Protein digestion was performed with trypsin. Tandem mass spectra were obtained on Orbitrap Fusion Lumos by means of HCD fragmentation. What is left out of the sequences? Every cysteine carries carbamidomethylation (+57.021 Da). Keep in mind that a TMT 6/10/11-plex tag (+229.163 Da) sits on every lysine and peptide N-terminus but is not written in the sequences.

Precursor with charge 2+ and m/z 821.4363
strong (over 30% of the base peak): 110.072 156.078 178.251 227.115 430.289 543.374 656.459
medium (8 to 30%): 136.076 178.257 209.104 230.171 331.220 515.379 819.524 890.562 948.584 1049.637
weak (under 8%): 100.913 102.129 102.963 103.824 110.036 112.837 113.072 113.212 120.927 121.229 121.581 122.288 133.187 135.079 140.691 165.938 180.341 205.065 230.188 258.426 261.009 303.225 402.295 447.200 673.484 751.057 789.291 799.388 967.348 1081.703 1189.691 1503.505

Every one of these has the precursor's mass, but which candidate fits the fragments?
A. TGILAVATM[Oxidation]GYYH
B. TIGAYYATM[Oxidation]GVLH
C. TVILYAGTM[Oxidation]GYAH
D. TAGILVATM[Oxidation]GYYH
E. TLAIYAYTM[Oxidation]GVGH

Option C. Matches among the b and y ions: 2 for A, 2 for B, 9 for C, 2 for D and 2 for E.

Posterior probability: 99%
Labelled peaks: Imm-H at 110.072 | Imm-Y at 136.076 | y1 at 156.078 | int(M[Oxidation]G) at 205.065 | y2-H2O at 209.104 | y2 at 227.115 | tag ion at 230.171 | a1 at 303.225 | b1 at 331.220 | a2 at 402.295 | b2 at 430.289 | y4 at 447.200 | a3 at 515.379 | b3 at 543.374 | b4 at 656.459 | b5 at 819.524 | b6 at 890.562